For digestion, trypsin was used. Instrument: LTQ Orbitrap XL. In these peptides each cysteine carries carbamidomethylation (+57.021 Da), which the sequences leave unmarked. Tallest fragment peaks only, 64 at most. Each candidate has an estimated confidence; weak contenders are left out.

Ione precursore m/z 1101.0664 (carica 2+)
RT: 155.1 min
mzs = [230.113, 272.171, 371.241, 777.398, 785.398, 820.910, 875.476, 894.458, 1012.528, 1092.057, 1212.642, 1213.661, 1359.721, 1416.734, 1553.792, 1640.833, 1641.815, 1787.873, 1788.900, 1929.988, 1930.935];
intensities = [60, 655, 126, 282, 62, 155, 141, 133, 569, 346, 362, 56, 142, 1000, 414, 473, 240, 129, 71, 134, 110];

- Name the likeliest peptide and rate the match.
  GATLAFSHGFSIHYNQVVPR
Probability correct: 99%

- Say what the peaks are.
  b3 230.113; y2 272.171; y3 371.241; y13²⁺ 777.398; b8 785.398; y14²⁺ 820.910; y7 875.476; y15²⁺ 894.458; y8 1012.528; p-H2O²⁺ 1092.057; y10 1212.642; y11 1359.721; y12 1416.734; y13 1553.792; y14 1640.833; y15 1787.873; b18 1929.988

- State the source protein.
  Ketol-acid reductoisomerase (NADP(+)) (ilvC, Q88DZ0), residues 100 to 119.

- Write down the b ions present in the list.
  b3, b8 and b18.